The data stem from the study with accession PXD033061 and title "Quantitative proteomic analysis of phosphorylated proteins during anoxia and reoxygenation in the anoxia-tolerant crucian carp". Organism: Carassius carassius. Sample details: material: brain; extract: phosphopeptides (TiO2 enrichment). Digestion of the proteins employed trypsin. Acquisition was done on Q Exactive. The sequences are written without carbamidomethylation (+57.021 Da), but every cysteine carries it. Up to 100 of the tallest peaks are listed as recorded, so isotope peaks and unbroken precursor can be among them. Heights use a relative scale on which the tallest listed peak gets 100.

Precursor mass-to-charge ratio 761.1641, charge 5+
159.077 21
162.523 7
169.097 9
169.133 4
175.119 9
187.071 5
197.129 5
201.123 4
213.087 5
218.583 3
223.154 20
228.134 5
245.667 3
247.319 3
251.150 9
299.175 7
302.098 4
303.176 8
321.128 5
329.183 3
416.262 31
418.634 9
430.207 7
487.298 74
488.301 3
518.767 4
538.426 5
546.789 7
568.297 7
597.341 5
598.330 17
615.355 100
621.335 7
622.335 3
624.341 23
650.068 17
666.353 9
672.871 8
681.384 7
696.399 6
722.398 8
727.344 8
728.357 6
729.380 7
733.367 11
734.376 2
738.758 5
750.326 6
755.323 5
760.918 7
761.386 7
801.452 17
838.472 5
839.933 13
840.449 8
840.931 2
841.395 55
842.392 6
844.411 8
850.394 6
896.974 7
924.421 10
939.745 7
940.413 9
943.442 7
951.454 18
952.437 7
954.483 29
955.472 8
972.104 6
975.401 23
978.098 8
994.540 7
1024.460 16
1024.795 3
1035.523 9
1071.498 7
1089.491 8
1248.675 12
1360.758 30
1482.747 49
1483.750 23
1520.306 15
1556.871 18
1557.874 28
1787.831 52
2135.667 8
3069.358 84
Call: DADETKEWIEEKNQALNTDNYGHDLASVQALQR
Certainty: high, 90%
Modifications: none
Monoisotopic mass: 3800.7878 Da
Matched intensity: 29%
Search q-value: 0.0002
Interpreted peaks:
ion	m/z
a2	159.077
y1	175.119
b2	187.071
b3	302.098
y2	303.176
internal LNT	329.183
y3	416.262
y4	487.298
y4 iso1	488.301
y5-NH3	598.330
y5	615.355
y13++	729.380
y7	801.452
b24+++	939.745
y17++	951.454
b8	975.401
Probably mixed in: HIADLAGNKDVILPVPAFNVINGGSHAGNK [z=4] - b2 251.150, b6 621.335, y8 727.344, b10 1035.523, b13 1360.758, y15 1482.747, b15 1556.871